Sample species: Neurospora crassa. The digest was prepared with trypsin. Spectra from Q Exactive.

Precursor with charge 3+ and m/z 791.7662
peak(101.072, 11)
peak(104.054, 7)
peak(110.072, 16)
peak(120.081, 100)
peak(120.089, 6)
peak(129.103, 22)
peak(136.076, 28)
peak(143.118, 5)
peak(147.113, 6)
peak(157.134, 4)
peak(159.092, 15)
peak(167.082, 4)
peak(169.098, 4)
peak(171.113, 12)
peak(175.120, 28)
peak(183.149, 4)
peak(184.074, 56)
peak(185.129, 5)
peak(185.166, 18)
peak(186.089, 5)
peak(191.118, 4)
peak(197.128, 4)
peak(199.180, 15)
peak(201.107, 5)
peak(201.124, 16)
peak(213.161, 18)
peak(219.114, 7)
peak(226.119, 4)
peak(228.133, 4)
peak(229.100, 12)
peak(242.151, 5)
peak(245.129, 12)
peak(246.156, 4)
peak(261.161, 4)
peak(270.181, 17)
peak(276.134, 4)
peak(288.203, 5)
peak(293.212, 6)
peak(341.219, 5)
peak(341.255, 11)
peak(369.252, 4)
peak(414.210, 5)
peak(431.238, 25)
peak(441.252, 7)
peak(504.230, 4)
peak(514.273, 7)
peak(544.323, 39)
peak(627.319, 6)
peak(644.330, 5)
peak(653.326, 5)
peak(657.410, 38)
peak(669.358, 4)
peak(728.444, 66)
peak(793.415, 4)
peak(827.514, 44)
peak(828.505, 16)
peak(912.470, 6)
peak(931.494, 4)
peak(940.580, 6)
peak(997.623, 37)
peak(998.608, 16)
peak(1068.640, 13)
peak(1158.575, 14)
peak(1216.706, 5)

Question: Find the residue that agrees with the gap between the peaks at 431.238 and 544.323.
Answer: The match is leucine or isoleucine (L/I): gap 113.085, residue mass 113.084.

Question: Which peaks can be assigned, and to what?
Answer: 120.081: immonium F, 728.444: y7, 827.514: y8, 544.323: y5, 657.410: y6, 997.623: y10, 175.120: y1, 431.238: y4, 185.166: a2, 213.161: b2, 270.181: b3, 1158.575: b13, 229.100: int. PM, 171.113: int. GL, 341.255: a4, 104.054: immonium M, 219.114: int. FA, 912.470: b11-H2O, 185.129: int. AL, 242.151: int. AGL, 143.118: int. GL-CO, 414.210: y4-NH3, 201.107: int. PM-CO, 341.219: int. LLN, 186.089: int. NA, 276.134: int. FAG, 228.133: int. LN, 246.156: y2, 169.098: int. AP, 157.134: int. AL-CO, 504.230: int. PMFAG, 191.118: int. FA-CO, 369.252: b4

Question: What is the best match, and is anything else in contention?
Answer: LVGVSGTSASAPMFAGLVALLNAAR (confident, 99%)

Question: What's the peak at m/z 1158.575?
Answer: The ion b13 gives the peak at m/z 1158.575; it corresponds to the first 13 residues (LVGVSGTSASAPM), charge 1+.

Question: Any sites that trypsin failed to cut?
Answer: Zero.

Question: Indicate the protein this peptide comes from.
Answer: tripeptidyl-peptidase II (NCU08418, V5IQA7), residues 529 to 553.